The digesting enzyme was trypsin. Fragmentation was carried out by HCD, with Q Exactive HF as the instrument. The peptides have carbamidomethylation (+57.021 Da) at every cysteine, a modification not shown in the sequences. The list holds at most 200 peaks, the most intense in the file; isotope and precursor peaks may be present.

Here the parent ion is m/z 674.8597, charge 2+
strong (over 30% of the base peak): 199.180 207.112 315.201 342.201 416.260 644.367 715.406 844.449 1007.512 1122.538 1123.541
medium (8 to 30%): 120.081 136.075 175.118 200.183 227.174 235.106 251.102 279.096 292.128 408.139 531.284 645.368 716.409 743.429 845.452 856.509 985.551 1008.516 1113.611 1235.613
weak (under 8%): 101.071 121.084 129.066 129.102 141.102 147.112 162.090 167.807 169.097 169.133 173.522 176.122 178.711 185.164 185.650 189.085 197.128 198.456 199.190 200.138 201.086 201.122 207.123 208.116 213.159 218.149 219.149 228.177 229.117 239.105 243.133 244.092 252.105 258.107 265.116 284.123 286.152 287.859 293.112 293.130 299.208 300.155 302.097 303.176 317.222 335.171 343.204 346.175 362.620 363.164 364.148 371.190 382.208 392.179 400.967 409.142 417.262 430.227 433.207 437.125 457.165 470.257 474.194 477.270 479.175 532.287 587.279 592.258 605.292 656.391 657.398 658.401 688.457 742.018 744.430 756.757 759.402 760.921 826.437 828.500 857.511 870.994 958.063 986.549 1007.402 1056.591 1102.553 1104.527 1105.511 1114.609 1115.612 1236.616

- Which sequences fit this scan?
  {"LLDYEALDLQR": 0.99}

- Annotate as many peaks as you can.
  Q immonium = 101.071; Y immonium = 136.075; y1 = 175.118; y1 isotope = 176.122; a2 = 199.180; a2 isotope = 200.183; int. EA = 201.086; int. LD-CO = 201.122; b2 = 227.174; b2 isotope = 228.177; int. LD = 229.117; int. DY-CO = 251.102; int. DY-CO isotope = 252.105; int. YE-CO = 265.116; int. DY = 279.096; y2-NH3 = 286.152; int. YE = 293.112; int. ALD = 300.155; y2 = 303.176; b3 = 342.201; b3 isotope = 343.204; int. YEA = 364.148; int. LDY = 392.179; int. DYE = 408.139; int. DYE isotope = 409.142; y3 = 416.260; y3 isotope = 417.262; int. LDLQ = 470.257; int. DYEA = 479.175; y4 = 531.284; y4 isotope = 532.287; y5 = 644.367; y5 isotope = 645.368; y6 = 715.406; y6 isotope = 716.409; y7-H2O = 826.437; y7 = 844.449; y7 isotope = 845.452; y8 = 1007.512; y8 isotope = 1008.516; y9-H2O = 1104.527; y9-NH3 = 1105.511; y9 = 1122.538; y9 isotope = 1123.541; y10 = 1235.613; y10 isotope = 1236.616

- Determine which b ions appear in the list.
  b2 and b3.

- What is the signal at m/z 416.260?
  The ion observed at m/z 416.260 is y3. It represents the last 3 residues (LQR), charge 1+.

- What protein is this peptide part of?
  FAD/NAD(P)-binding oxidoreductase family protein (F11F8_15, Q9SF45, Arabidopsis thaliana), residues 112 to 122; number of other genes with the same peptide: 1.